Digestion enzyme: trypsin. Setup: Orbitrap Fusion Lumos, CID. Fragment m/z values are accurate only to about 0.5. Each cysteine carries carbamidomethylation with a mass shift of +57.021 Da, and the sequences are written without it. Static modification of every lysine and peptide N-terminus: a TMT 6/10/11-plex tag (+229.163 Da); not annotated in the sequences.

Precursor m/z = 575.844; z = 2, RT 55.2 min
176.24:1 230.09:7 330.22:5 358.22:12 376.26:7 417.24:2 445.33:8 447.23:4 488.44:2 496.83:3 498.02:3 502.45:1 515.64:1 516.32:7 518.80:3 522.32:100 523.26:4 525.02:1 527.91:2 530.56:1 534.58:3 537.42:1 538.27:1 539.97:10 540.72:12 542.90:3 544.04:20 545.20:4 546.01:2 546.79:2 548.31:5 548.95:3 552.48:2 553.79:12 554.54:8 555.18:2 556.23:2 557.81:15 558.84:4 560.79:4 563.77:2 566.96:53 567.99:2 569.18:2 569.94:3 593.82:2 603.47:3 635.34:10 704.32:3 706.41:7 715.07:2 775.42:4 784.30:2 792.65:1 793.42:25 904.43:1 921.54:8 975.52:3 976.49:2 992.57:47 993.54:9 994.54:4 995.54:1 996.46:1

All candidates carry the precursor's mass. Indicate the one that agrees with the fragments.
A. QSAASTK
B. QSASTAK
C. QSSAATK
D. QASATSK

Select B (QSASTAK).

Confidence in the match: 0.99
Peak annotations: a1 (330.22), b1 (358.22), y1 (376.26), b2 (445.33), y2 (447.23), b3 (516.32), y3 (548.31), p-H2O 2+ (566.96), y4 (635.34), b5 (704.32), y5 (706.41), y6 (793.42)